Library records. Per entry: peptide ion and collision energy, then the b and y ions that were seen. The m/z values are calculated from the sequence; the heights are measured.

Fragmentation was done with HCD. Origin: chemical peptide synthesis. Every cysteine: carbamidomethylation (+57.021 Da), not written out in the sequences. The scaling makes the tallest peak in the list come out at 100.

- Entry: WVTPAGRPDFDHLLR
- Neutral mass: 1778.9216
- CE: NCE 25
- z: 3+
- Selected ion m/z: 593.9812
         质荷比         相对强度           归属
     747.894          100      y13(2+)
     697.370           66      y12(2+)
     286.155           19           b2
     797.428           13      y14(2+)
     387.203           11           b3
     538.346            5           y4
     648.844            3      y11(2+)
     800.441            2           y6
     613.325            2      y10(2+)
     175.119            2           y1
     564.285            1      b10(2+)

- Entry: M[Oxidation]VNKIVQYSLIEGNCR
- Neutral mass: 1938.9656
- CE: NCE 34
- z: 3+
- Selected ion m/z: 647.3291
         质荷比         相对强度           归属
     635.257          100           y5
     748.341           86           y6
     506.214           80           y4
     175.119           41           y1
     861.425           35           y7
     948.457           32           y8
     847.438           31      y14(2+)
     829.460           24           b7
     701.401           23           b6
     602.333           23           b5
     361.154           14           b3
    1111.520           13           y9
     247.111           10           b2
     415.234           10       b7(2+)
     449.193            7           y3
     489.249            7           b4
    1079.555            6           b9
     496.765            5       b8(2+)
     351.204            5       b6(2+)
     540.281            4       b9(2+)
    1239.579            4          y10
     790.417            4      y13(2+)
    1192.639            4          b10
     374.674            4       y6(2+)
     746.397            4      b13(2+)

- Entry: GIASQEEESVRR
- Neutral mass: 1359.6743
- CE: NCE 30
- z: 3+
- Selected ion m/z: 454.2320
         质荷比         相对强度           归属
     595.792          100      y10(2+)
     560.273           28       y9(2+)
     171.113            8           b2
     516.757            6       y8(2+)
     452.728            4       y7(2+)
     175.119            3           y1
     388.206            3       y6(2+)
     323.685            2       y5(2+)
     242.150            1           b3
     517.320            1           y4
     646.363            1           y5
     259.164            1       y4(2+)
     775.406            1           y6
     904.448            1           y7
     329.182            1           b4
     331.220            1           y2
     652.334            1      y11(2+)

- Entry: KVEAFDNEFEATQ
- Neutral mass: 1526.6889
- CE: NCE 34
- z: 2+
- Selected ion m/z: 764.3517
         质荷比         相对强度           归属
     147.076          100           y1
     248.124           78           y2
     933.431           23           b8
     690.346            9           b6
     575.319            9           b5
    1080.500            9           b9
     357.213            8           b3
    1209.542            8          b10
     428.250            7           b4
     319.161            6           y3
     804.389            6           b7
     467.219            4       b8(2+)
    1280.579            4          b11
     228.171            4           b2
     540.753            1       b9(2+)
    1381.627            1          b12
     605.275            1      b10(2+)
     595.272            1           y5
     640.793            1      b11(2+)

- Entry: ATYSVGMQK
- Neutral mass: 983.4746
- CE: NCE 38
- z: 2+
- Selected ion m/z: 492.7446
         质荷比         相对强度           归属
     147.113          100           y1
     463.233           86           y4
     649.334           83           y6
     562.302           36           y5
     173.092           35           b2
     812.397           34           y7
     275.171           30           y2
     406.212           16           y3